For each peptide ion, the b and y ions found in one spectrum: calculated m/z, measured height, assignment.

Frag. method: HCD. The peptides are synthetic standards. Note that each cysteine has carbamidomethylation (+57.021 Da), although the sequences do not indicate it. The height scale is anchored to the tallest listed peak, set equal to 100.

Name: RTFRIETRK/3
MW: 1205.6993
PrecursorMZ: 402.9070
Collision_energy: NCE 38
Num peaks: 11
147.1128 45 y1
258.1561 83 b2
281.1664 76 b4²⁺
337.7085 26 b5²⁺
402.2298 65 b6²⁺
404.2616 74 y3
452.7536 46 b7²⁺
525.8063 29 y8²⁺
530.8041 18 b8²⁺
533.3042 100 y4
646.3882 52 y5

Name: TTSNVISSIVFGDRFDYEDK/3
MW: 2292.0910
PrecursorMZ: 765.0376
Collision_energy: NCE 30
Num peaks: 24
147.1128 20 y1
203.1026 41 b2
262.1397 25 y2
391.1823 6 y3
404.1776 11 b4
503.2460 20 b5
554.2457 18 y4
646.2831 6 y10²⁺
695.8173 10 y11²⁺
752.3594 4 y12²⁺
795.8754 19 y13²⁺
839.3914 75 y14²⁺
895.9334 100 y15²⁺
903.4782 3 b9
945.4677 15 y16²⁺
972.4421 6 y7
1002.4891 13 y17²⁺
1046.0051 42 y18²⁺
1096.5289 4 y19²⁺
1144.4906 8 y9
1291.5590 15 y10
1390.6273 11 y11
1590.7434 3 y13
1677.7755 4 y14

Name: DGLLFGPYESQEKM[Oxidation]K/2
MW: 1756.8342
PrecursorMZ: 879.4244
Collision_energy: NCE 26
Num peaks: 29
147.1128 3 y1
173.0557 2 b2
286.1397 100 b3
294.1482 13 y2
399.2238 53 b4
422.2432 11 y3
546.2922 22 b5
551.2858 6 y4
578.2712 12 y9²⁺
603.3137 13 b6
606.7819 32 y10²⁺
679.3444 3 y5
680.3161 72 y11²⁺
736.8582 48 y12²⁺
766.3763 18 y6
793.4001 7 y13²⁺
806.3716 2 b14²⁺
821.9109 43 y14²⁺
863.4298 3 b8
895.4189 8 y7
992.4724 6 b9
1058.4823 3 y8
1079.5044 1 b10
1155.5350 49 y9
1212.5565 96 y10
1336.6056 4 b12
1359.6249 46 y11
1464.7006 3 b13
1472.7090 5 y12

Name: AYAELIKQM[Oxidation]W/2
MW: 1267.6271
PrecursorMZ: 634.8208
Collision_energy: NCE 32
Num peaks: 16
205.0972 19 y1
235.1077 100 b2
306.1448 38 b3
352.1326 15 y2
417.7307 1 y6²⁺
435.1874 22 b4
480.1911 15 y3
548.2715 14 b5
608.2861 67 y4
661.3555 5 b6
721.3702 50 y5
834.4542 32 y6
917.5091 7 b8
963.4968 18 y7
1034.5339 28 y8
1064.5444 4 b9

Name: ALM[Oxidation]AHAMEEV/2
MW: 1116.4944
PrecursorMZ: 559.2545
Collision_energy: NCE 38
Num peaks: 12
118.0863 100 y1
185.1284 33 b2
270.6336 8 b5²⁺
306.1521 7 b6²⁺
332.1638 23 b3
358.1576 5 y6²⁺
403.2010 8 b4
540.2599 56 b5
611.2970 80 b6
742.3375 36 b7
871.3801 30 b8
1000.4227 11 b9

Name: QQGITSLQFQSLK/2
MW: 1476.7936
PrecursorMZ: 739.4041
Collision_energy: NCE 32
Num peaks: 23
147.1128 20 y1
257.1244 22 b2
260.1969 11 y2
314.1459 15 b3
347.2289 34 y3
427.2299 4 b4
432.2529 1 y7²⁺
475.2875 22 y4
526.2928 1 y9²⁺
528.2776 1 b5
615.3097 1 b6
622.3559 45 y5
728.3937 1 b7
750.4145 33 y6
856.4523 1 b8
863.4985 26 y7
950.5306 53 y8
1003.5208 1 b9
1051.5782 100 y9
1164.6624 7 y10
1221.6837 44 y11
1331.6954 1 b12
1349.7423 1 y12

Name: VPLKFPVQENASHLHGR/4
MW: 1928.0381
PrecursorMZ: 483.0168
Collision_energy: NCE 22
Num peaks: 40
175.1190 1 y1
185.1033 1 y3²⁺
197.1284 3 b2
232.1404 1 y2
241.6453 1 y4²⁺
310.1748 1 y5²⁺
310.2125 1 b3
341.7180 3 b6²⁺
353.6908 1 y6²⁺
369.1993 2 y3
383.5234 1 y10³⁺
389.2094 1 y7²⁺
391.2522 3 b7²⁺
446.2308 3 y8²⁺
448.8971 1 y12³⁺
455.2815 1 b8²⁺
482.2834 1 y4
483.2613 100 b13³⁺
497.9199 1 y13³⁺
510.7521 6 y9²⁺
519.8027 1 b9²⁺
520.9559 1 b14³⁺
540.6182 5 y14³⁺
574.7814 9 y10²⁺
578.3129 18 y15³⁺
585.3759 1 b5
610.6638 52 y16³⁺
619.3423 1 y5
624.3156 1 y11²⁺
672.8420 5 y12²⁺
682.4286 1 b6
706.3743 1 y6
724.3882 1 b13²⁺
746.3762 5 y13²⁺
777.4114 1 y7
781.4971 1 b7
810.4237 1 y14²⁺
866.9657 1 y15²⁺
891.4543 1 y8
909.5557 1 b8

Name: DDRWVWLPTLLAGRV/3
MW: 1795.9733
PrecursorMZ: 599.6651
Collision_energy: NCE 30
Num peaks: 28
118.0863 4 y1
258.1686 3 y5²⁺
287.1244 1 b4²⁺
314.7107 1 y6²⁺
331.2088 22 y3
336.6586 1 b5²⁺
365.2345 1 y7²⁺
387.1623 3 b3
402.2459 52 y4
413.7609 69 y8²⁺
429.6983 16 b6²⁺
470.3029 3 y9²⁺
486.2403 13 b7²⁺
515.3300 58 y5
534.7667 3 b8²⁺
573.2416 5 b4
585.2905 3 b9²⁺
628.4141 37 y6
641.8326 2 b10²⁺
672.3100 40 b5
729.4617 31 y7
826.5145 100 y8
840.4545 1 b14²⁺
858.3893 67 b6
939.5986 4 y9
971.4734 72 b7
1169.5739 6 b9
1282.6578 3 b10

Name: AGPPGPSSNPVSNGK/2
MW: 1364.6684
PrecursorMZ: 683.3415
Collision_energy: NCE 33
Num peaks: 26
129.0659 2 b2
147.1128 15 y1
204.1343 24 y2
226.1186 45 b3
318.1772 26 y3
323.1714 5 b4
380.1928 21 b5
405.2092 54 y4
493.7487 32 y10²⁺
504.2776 3 y5
522.2595 13 y11²⁺
564.2776 5 b7
570.7858 100 y12²⁺
601.3304 55 y6
651.3097 5 b8
715.3734 13 y7
765.3526 29 b9
802.4053 15 y8
862.4053 3 b10
889.4374 11 y9
961.4738 12 b11
986.4902 43 y10
1043.5116 32 y11
1048.5059 4 b12
1140.5643 24 y12
1162.5487 4 b13

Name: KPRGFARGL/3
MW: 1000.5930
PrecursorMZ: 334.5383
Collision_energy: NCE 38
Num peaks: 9
132.1019 24 y1
189.1234 21 y2
345.2245 7 y3
388.7299 18 y7²⁺
407.2458 2 b7²⁺
416.2616 21 y4
437.2563 97 y8²⁺
563.3300 15 y5
620.3515 100 y6

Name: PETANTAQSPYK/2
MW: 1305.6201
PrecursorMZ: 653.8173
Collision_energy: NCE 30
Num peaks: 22
147.1128 9 y1
227.1026 82 b2
310.1761 6 y2
328.1503 32 b3
399.1874 12 b4
407.2289 35 y3
494.2609 30 y4
513.2303 8 b5
540.7697 1 y10²⁺
605.2910 5 y11²⁺
614.2780 3 b6
622.3195 12 y5
685.3151 3 b7
693.3566 26 y6
794.4043 30 y7
813.3737 4 b8
900.4058 5 b9
908.4472 46 y8
979.4843 38 y9
1080.5320 100 y10
1160.5219 1 b11
1209.5746 31 y11

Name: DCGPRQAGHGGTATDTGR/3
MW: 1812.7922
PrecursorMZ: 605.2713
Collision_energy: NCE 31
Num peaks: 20
175.1190 10 y1
276.0649 13 b2
333.1881 72 y3
448.2150 9 y4
486.7283 39 y10²⁺
490.2118 66 b9²⁺
515.2390 9 y11²⁺
518.7225 48 b10²⁺
547.2332 27 b11²⁺
549.2627 15 y5
586.2402 9 b5
597.7571 28 b12²⁺
620.2998 30 y6
721.3475 24 y7
741.3129 56 b15²⁺
769.8746 29 y16²⁺
778.3690 42 y8
785.3359 9 b7
835.3904 100 y9
842.3574 53 b8